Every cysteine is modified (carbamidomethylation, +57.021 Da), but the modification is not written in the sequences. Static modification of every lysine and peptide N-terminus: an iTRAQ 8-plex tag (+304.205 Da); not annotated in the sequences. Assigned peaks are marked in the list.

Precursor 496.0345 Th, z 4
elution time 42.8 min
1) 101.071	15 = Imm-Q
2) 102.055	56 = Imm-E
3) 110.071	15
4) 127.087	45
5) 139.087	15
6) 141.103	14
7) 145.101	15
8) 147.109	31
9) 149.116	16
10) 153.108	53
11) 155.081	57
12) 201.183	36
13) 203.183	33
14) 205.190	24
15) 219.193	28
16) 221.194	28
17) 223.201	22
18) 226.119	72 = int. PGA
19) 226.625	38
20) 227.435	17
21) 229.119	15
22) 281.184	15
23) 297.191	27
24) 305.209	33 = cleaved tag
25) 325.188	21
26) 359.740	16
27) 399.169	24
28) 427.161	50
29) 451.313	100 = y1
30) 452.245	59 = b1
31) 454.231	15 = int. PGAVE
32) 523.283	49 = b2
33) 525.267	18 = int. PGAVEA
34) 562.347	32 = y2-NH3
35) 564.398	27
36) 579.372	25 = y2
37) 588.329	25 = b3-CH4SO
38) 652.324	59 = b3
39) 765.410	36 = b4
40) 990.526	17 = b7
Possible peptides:
* M[+15.9949]AELPGAVEALQK (very high, 99%)
Mods: oxidation on M1
Backbone bonds with an ion: 7 of 12
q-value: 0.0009
Neutral mass: 1980.109 Da

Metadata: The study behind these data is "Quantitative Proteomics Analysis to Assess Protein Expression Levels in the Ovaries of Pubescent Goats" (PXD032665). This sample is of Capra hircus origin. Sample conditions: strain: Anhui white goat; material: ovary; itraq mix: prepubertal and pubertal ovaries. Cleaved with trypsin. Instrument for these spectra: Q Exactive HF.